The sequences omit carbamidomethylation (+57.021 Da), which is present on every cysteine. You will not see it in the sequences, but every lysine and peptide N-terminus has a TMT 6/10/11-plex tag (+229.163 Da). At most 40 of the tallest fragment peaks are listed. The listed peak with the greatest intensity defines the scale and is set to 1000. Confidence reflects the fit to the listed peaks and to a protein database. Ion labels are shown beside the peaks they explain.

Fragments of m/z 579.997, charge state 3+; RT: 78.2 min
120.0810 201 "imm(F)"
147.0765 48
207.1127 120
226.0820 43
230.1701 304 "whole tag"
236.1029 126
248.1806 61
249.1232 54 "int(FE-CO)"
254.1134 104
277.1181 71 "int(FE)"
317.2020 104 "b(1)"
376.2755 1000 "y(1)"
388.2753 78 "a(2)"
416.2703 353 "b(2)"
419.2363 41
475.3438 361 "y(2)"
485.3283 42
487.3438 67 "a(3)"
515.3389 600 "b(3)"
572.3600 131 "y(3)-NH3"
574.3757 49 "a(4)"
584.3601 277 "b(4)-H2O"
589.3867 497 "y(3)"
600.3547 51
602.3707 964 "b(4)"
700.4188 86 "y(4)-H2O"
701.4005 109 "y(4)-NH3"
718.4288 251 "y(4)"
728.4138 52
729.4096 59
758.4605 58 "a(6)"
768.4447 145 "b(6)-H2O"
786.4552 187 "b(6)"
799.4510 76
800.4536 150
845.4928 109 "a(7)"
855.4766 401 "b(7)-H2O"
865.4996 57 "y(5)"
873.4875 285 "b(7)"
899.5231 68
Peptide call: SVVSPSSFENVK (near certain, 99%)
Monoisotopic mass: 1736.9714 Da
Cleavages seen: 10 of 11
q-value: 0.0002
Taxon: Mus musculus
Measured neutral mass: 1736.969 Da
Peptide ends: one end was not made by the enzyme

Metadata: Material from Mus musculus was analysed. Conditions of this sample: material: jejunal tissue. Proteolysis was carried out with trypsin. The fragmentation method was HCD, and the measurements were made on Orbitrap Fusion Lumos.